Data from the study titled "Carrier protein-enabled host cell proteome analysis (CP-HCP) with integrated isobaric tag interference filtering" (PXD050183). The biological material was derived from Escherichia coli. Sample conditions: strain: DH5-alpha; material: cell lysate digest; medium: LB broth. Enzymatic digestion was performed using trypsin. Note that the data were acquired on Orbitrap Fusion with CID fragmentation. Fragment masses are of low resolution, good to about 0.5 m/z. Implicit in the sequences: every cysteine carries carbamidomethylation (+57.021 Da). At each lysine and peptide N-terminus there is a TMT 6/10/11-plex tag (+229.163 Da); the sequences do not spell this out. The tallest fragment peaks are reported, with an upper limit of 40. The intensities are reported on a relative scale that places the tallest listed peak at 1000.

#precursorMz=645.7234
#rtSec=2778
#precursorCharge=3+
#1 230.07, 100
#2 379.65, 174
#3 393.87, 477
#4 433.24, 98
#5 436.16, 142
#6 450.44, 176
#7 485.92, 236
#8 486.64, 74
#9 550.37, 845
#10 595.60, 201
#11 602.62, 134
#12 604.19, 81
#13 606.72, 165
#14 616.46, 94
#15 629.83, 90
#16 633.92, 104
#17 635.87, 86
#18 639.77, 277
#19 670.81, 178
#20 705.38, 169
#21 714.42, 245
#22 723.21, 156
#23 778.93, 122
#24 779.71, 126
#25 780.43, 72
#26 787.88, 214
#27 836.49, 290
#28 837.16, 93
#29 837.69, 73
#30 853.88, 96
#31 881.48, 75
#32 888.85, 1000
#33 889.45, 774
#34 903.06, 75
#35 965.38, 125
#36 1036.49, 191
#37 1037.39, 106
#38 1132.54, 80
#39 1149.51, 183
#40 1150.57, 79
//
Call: KAQIAELQSFVSR
How sure: very strong
Competing matches: nothing close
Mods: only the fixed ones | Calculated mass: 1934.1355 Da | Precursor mass error: +6.6 ppm | Intensity explained: 50% | Bonds covered: 8 of 12 | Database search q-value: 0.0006
Ions assigned:
  723.21 y6
  836.49 y7
  965.38 y8
  1036.49 y9
  1149.51 y10
  393.87 b3(2+)
  450.44 b4(2+)
  485.92 b5(2+)
  550.37 b6(2+)
  606.72 b7(2+)
  670.81 b8(2+)
  714.42 b9(2+)
  787.88 b10(2+)
  1132.54 y10-17
  778.93 b10-18(2+)
  705.38 b9-18(2+) or y6-18
  1037.39 y9+i
  1150.57 y10+i